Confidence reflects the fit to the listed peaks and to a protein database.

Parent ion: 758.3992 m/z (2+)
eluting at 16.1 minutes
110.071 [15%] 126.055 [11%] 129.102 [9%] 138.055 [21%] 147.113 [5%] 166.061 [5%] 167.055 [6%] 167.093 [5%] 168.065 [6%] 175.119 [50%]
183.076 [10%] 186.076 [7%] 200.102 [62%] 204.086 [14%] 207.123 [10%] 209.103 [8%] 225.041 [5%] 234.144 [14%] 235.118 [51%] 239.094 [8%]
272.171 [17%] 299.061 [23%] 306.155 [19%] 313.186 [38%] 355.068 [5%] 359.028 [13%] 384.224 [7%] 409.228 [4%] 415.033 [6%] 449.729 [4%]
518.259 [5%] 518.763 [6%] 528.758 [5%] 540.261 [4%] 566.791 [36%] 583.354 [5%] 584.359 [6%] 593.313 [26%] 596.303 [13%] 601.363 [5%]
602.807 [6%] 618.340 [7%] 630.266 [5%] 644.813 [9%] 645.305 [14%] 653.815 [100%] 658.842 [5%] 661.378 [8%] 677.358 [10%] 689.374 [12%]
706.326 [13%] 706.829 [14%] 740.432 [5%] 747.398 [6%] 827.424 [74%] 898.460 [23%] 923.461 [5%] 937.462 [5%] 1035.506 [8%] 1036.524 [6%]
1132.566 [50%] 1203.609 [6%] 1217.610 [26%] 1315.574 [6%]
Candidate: AQLAPHAPHPSHPR - 99%
PTMs: none; Formula: C67H102N24O17; Calculated monoisotopic mass: 1514.7855 Da; Matched intensity: 56%; Protein: Stromal interaction molecule 2 (STIM2, Q9P246); Residues: 529-542; Neutral mass: 1514.784 Da
Ion assignments: 175.119 = y1+, 272.171 = y2+, 409.228 = y3+, 593.313 = y5+, 827.424 = y7+, 898.460 = y8+, 449.729 = y8++, 1035.506 = y9+, 518.259 = y9++, 1132.566 = y10+, 566.791 = y10++, 1203.609 = y11+, 658.842 = y12++, 200.102 = b2+, 313.186 = b3+, 384.224 = b4+, 618.340 = b6+, 689.374 = b7+, 183.076 = b2-NH3+, 661.378 = a7+, 207.123 = PH-CO internal, 209.103 = HA internal, 235.118 = PH internal, 306.155 = APH internal, 110.071 = immonium H

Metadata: The material is from Homo sapiens. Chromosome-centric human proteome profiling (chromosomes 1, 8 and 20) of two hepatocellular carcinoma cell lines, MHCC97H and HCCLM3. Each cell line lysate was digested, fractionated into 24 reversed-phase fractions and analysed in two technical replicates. Sample details: run type: fraction series; strain: MHCC97H; material: cells; health: hepatocellular carcinoma; method: Q Exactive, data-dependent LC-MS/MS. Acquired with HCD fragmentation.